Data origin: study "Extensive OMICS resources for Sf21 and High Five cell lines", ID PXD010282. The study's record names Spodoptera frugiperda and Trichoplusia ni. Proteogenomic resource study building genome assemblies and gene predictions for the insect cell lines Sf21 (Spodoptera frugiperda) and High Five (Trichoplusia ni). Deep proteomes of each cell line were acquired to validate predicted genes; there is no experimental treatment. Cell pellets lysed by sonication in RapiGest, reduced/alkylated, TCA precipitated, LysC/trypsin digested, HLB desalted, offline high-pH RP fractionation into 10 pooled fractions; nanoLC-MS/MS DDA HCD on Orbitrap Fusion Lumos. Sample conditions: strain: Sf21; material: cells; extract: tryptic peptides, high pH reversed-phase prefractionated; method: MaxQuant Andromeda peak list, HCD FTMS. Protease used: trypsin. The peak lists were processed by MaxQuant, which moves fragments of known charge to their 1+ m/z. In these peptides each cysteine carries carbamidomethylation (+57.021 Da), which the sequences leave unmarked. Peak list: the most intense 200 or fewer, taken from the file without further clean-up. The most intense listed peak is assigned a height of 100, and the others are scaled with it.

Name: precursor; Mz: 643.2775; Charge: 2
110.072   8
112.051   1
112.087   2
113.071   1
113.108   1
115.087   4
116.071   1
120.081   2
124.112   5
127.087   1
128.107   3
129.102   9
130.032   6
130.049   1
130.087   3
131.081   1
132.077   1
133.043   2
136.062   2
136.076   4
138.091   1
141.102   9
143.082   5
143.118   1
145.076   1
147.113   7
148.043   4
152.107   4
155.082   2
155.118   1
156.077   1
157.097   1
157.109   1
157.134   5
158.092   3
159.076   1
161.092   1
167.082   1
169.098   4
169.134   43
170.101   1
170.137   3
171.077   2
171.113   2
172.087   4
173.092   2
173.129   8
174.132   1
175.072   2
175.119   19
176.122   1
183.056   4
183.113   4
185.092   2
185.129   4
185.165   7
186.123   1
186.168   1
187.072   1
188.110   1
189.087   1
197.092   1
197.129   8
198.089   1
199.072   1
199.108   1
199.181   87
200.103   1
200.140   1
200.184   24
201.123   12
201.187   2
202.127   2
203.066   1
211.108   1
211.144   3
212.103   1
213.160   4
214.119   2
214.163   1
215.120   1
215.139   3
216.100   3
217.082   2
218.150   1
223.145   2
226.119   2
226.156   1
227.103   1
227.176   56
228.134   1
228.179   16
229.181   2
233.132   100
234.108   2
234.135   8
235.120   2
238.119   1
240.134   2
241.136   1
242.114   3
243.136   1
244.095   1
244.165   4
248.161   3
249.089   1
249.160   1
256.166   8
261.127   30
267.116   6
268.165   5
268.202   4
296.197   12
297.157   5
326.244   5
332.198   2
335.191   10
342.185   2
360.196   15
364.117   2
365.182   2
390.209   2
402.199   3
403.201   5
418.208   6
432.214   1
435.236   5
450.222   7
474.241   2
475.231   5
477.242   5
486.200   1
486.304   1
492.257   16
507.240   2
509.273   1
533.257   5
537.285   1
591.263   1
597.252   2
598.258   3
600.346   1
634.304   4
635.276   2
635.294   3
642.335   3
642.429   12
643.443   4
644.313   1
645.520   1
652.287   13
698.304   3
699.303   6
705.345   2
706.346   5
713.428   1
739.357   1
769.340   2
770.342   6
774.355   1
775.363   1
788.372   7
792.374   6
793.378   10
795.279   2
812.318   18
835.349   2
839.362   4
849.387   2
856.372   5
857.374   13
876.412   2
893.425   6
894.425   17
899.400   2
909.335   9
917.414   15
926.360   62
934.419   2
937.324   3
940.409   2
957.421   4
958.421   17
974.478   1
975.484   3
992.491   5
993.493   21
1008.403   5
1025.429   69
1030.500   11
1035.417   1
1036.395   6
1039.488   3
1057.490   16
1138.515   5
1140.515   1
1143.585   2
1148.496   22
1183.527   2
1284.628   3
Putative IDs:
#1 M(+15.99)IVNCCGPYR: high
Modifications: oxidation on M1 | Calculated monoisotopic mass: 1284.5413 Da | Precursor error: -0.7 ppm | Intensity explained: 34% | Backbone bonds with an ion: 8 of 9 | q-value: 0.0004 | Observed mass: 1284.540 Da | Order not shown by the fragments: P8-Y9
Labelled peaks:
* 112.09 = imm R-17
* 133.04 = imm C(cam)
* 136.08 = imm Y
* 157.11 = y1-18
* 158.09 = y1-17
* 175.12 = y1
* 176.12 = y1 iso1
* 197.13 = b2-64
* 233.13 = a2
* 234.14 = a2 iso1
* 261.13 = b2
* 296.20 = b3-64
* 332.20 = a3
* 342.19 = b3-18
* 360.20 = b3
* 418.21 = y3-17
* 435.24 = y3
* 474.24 = b4
* 475.23 = y4-17
* 492.26 = y4
* 652.29 = y5
* 812.32 = y6
* 909.34 = y7-17
* 926.36 = y7
* 1008.40 = y8-17
* 1025.43 = y8
* 1138.52 = y9